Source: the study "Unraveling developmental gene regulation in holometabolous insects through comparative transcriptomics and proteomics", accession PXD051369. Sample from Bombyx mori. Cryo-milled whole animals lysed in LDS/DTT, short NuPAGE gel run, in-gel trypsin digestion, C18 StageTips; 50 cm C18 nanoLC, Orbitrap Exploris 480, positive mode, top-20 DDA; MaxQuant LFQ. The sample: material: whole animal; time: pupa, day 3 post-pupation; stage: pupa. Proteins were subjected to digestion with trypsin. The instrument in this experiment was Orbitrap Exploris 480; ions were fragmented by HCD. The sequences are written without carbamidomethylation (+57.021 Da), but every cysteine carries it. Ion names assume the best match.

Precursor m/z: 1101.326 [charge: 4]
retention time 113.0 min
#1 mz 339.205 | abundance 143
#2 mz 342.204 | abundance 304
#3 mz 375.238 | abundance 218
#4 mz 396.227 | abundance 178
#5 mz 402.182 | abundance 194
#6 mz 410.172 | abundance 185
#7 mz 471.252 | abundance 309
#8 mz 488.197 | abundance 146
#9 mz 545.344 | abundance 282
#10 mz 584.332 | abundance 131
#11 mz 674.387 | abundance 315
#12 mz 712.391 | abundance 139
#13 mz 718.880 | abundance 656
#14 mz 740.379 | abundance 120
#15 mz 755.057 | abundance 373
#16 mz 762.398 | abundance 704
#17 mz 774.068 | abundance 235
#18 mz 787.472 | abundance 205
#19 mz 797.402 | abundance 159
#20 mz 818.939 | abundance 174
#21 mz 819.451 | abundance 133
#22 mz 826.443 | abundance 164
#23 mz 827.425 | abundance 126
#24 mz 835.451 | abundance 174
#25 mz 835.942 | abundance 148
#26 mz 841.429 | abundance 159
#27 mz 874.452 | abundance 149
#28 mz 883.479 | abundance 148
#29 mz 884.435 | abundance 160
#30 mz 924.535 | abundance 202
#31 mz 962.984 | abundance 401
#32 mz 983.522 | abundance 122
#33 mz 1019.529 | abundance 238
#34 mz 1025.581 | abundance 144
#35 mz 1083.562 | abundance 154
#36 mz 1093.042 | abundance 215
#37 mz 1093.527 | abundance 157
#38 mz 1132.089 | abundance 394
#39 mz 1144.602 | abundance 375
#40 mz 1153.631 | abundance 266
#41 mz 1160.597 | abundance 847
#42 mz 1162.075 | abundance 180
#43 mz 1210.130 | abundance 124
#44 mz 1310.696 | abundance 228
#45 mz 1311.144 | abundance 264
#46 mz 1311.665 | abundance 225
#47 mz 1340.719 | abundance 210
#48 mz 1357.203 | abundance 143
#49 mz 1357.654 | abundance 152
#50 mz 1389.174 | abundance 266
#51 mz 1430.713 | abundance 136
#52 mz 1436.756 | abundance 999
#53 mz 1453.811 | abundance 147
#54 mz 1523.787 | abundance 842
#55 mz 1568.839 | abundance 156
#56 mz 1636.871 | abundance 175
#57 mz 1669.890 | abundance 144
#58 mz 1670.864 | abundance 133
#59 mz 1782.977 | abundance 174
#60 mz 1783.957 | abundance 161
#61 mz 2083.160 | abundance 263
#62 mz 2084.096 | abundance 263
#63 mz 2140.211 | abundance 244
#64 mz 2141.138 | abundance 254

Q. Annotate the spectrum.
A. 375.238 = y3 +VTR, 545.344 = y5 +GI, 674.387 = y6 +E, 787.472 = y7 +I, 924.535 = y8 +H, 1025.581 = y9 +T, 1153.631 = y11 +GA, 1436.756 = y14 +PGE, 718.880 = y14²⁺, 1523.787 = y15 +S, 762.398 = y15²⁺, 1636.871 = y16 +I, 818.939 = y16²⁺, 962.984 = y18²⁺ +CQ, 1019.529 = y19²⁺ +L, 1083.562 = y20²⁺ +Q, 1132.089 = y21²⁺ +P, 755.057 = y21³⁺, 1160.597 = y22²⁺ +G, 774.068 = y22³⁺, 1210.130 = y23²⁺ +V, 342.204 = b3 +LEV, 471.252 = b4 +E, 584.332 = b5 +L, 712.391 = b6 +Q, 841.429 = b7 +E, 1144.602 = b9 +FR, 1340.719 = b11 +PV, 1453.811 = b12 +L, 1568.839 = b13 +D, 1669.890 = b14 +T, 835.451 = b14²⁺, 1782.977 = b15 +I, 874.452 = y17-NH3²⁺, 826.443 = b14-H2O²⁺, 883.479 = b15-NH3²⁺, 983.522 = b17-H2O²⁺, 1310.696 = b23-H2O²⁺, 339.205 = internal PQL, 396.227 = internal GPQL, 402.182 = internal QLC, 740.379 = internal PQLCQI

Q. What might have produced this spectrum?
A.
  LEVELQEFRPVLDTINSVGPQLCQISPGEGATHIEGIVTR [99%]

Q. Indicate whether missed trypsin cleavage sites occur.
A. Zero missed sites.